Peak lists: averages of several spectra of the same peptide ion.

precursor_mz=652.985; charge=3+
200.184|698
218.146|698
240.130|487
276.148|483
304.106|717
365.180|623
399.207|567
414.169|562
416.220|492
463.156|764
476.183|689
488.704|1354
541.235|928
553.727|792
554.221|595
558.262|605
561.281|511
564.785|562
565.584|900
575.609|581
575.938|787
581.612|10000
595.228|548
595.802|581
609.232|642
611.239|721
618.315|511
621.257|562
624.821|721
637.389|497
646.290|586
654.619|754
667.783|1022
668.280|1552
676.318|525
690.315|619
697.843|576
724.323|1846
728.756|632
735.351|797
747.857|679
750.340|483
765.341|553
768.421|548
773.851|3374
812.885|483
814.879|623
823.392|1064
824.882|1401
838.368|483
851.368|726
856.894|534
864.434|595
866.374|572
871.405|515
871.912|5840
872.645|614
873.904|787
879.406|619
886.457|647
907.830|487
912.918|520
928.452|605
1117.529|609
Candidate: DVPVVLIDMHSC[Carbamidomethyl]SLDEK
Certainty: 99%
Formula: C83H137N21O29S2; Residues whose order the peaks leave open: D1-V2, M9-D15, E16-K17
Assignments:
200.184|698 ?
218.146|698 ?
240.130|487 ?
276.148|483 y2
304.106|717 ?
365.180|623 ?
399.207|567 ?
414.169|562 ?
416.220|492 ?
463.156|764 ?
476.183|689 ?
488.704|1354 ?
541.235|928 ?
553.727|792 y9 2+
554.221|595 y9 2+ isotope
558.262|605 ?
561.281|511 ?
564.785|562 ?
565.584|900 ?
575.609|581 ?
575.938|787 ?
581.612|10000 y15 3+
595.228|548 ?
595.802|581 ?
609.232|642 ?
611.239|721 y10 2+
618.315|511 ?
621.257|562 ?
624.821|721 ?
637.389|497 int PVVLID
646.290|586 ?
654.619|754 ?
667.783|1022 y11 2+
668.280|1552 y11 2+ isotope
676.318|525 ?
690.315|619 ?
697.843|576 ?
724.323|1846 y12 2+
728.756|632 ?
735.351|797 ?
747.857|679 ?
750.340|483 ?
765.341|553 y13-NH3 2+
768.421|548 ?
773.851|3374 y13 2+
812.885|483 ?
814.879|623 y14-NH3 2+
823.392|1064 y14 2+
824.882|1401 ?
838.368|483 ?
851.368|726 ?
856.894|534 ?
864.434|595 ?
866.374|572 ?
871.405|515 ?
871.912|5840 y15 2+
872.645|614 ?
873.904|787 ?
879.406|619 ?
886.457|647 ?
907.830|487 ?
912.918|520 ?
928.452|605 ?
1117.529|609 ?

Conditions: The sample derives from Zea mays. Dissociation method: CID.